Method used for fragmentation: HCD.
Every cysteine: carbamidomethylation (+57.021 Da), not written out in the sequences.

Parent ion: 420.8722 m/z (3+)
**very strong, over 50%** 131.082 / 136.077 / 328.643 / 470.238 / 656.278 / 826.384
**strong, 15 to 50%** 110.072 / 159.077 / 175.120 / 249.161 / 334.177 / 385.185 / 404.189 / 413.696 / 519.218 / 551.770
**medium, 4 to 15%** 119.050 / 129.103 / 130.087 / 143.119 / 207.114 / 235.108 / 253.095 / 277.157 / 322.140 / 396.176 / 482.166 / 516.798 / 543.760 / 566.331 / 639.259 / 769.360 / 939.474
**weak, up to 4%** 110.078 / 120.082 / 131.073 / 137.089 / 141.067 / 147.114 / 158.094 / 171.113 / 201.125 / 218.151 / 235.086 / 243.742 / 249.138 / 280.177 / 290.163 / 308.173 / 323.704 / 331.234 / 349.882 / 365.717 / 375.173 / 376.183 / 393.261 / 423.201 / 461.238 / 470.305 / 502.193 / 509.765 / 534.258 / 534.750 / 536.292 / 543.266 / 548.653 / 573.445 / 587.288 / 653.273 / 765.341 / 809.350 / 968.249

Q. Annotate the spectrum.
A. 110.072 (Imm-H), 131.082 (a2), 136.077 (Imm-Y), 141.067 (b2-H2O), 143.119 (internal-LG-CO), 158.094 (y1-NH3), 159.077 (b2), 171.113 (internal-LG), 175.120 (y1), 207.114 (internal-AY-CO), 235.108 (internal-AY), 249.161 (internal-YL-CO), 253.095 (internal-HD), 277.157 (internal-YL), 308.173 (internal-GLH), 322.140 (b3), 328.643 (y5 2+), 334.177 (internal-YLG), 376.183 (y6-H2O 2+), 385.185 (y6 2+), 404.189 (y3), 413.696 (y7 2+), 423.201 (internal-GLHD), 461.238 (y8-H2O 2+), 470.238 (y8 2+), 482.166 (internal-HDND), 502.193 (y4-NH3), 519.218 (y4), 551.770 (y9 2+), 587.288 (y10 2+), 656.278 (y5), 769.360 (y6), 809.350 (y7-NH3), 826.384 (y7), 939.474 (y8)

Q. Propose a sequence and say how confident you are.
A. {"SAYLGLHDNDR": 0.99}

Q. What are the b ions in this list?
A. b2 and b3.

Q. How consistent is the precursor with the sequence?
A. The calculated m/z is 420.8704, so the error is +4.2 ppm.